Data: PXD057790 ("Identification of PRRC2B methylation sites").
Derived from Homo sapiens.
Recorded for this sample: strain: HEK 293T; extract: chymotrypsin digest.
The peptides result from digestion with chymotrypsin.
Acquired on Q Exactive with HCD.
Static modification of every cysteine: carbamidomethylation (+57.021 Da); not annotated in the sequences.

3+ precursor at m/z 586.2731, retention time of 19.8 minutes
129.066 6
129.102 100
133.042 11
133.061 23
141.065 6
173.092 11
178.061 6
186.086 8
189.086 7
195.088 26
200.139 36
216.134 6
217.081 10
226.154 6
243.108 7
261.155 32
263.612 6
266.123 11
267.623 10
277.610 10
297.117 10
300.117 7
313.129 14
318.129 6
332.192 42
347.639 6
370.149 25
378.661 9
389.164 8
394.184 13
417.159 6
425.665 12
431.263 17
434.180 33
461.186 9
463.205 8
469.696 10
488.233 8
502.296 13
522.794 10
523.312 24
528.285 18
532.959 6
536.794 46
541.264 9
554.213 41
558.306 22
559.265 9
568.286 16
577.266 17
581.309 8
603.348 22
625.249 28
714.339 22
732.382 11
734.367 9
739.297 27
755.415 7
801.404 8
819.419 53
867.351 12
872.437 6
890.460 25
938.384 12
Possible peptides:
  GHAGACANQASETAVAKN | 0.99
Mods: only the fixed ones
Formula: C69H113N25O27S
Calculated mass: 1755.7958 Da
Explained intensity: 62%
Bonds covered: 15 of 17
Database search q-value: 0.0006
Protein: ATP-citrate synthase (ACLY, P53396)
Position in protein: 759-776
Stretches of unproven order: G1-H2, G4-A5
Annotated peaks:
m/z 133.061: y1
m/z 261.155: y2
m/z 332.192: y3
m/z 431.263: y4
m/z 216.134: y4++
m/z 502.296: y5
m/z 603.348: y6
m/z 732.382: y7
m/z 819.419: y8
m/z 890.460: y9
m/z 195.088: b2
m/z 266.123: b3
m/z 394.184: b5
m/z 554.213: b6
m/z 277.610: b6++
m/z 625.249: b7
m/z 313.129: b7++
m/z 739.297: b8
m/z 370.149: b8++
m/z 867.351: b9
m/z 434.180: b9++
m/z 938.384: b10
m/z 469.696: b10++
m/z 801.404: y8-H2O
m/z 872.437: y9-H2O
m/z 425.665: b9-NH3++
m/z 461.186: b10-NH3++
m/z 129.066: int. AG
m/z 173.092: int. TA
m/z 186.086: int. AN
m/z 189.086: int. SE-CO
m/z 200.139: int. AK
m/z 217.081: int. SE
m/z 243.108: int. NQ
m/z 300.117: int. SET-H2O
m/z 318.129: int. SET
m/z 389.164: int. ASET
m/z 133.042: Imm-C(cam)